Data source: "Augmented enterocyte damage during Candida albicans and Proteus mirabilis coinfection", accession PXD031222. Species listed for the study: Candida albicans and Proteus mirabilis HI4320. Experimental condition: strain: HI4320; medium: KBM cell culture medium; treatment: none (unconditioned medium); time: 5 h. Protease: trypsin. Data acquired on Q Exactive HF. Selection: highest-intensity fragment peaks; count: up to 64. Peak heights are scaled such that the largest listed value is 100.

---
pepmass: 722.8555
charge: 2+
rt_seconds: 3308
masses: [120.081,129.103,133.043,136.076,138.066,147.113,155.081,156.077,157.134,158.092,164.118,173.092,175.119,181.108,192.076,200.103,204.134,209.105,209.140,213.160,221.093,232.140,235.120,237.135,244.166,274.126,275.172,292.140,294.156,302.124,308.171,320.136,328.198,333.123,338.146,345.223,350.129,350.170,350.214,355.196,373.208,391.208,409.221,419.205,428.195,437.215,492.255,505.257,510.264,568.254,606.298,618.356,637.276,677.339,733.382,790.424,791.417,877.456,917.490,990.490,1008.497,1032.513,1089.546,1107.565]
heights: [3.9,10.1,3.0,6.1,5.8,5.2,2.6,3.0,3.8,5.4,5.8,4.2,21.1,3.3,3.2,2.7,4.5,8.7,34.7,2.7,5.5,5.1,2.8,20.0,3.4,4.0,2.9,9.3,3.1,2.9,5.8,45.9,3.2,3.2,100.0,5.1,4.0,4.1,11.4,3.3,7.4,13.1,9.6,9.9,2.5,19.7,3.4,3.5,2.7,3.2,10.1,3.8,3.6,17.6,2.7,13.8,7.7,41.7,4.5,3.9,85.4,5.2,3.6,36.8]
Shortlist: {"EAHVMSLATC[+57.0215]IGR": "secure, 99%"}
Chemical formula: C59H101N19O19S2
Theoretical neutral mass: 1443.6963 Da
Mass error: +0.1 ppm
Explained intensity: 77%
Cleavages seen: 10 of 12
Measured neutral mass: 1443.696 Da
Marked peaks: 338.146 b3, 1008.497 y9, 320.136 b3-H2O, 877.456 y8, 1107.565 y10, 209.140 int. HV-CO, 175.119 y1, 237.135 int. HV, 437.215 b4, 677.339 y6, 790.424 y7, 606.298 y5, 419.205 b4-H2O, 409.221 a4, 209.105 int. AH, 373.208 int. SLAT, 308.171 int. AHV, 158.092 y1-NH3, 232.140 y2, 345.223 y3, 173.092 a2, 990.490 y9-H2O, 637.276 b6-H2O, 1089.546 y10-H2O, 505.257 y4, 181.108 int. AH-CO, 333.123 int. ATC[+57.0215], 328.198 y3-NH3, 568.254 b5, 133.043 immonium C(cam)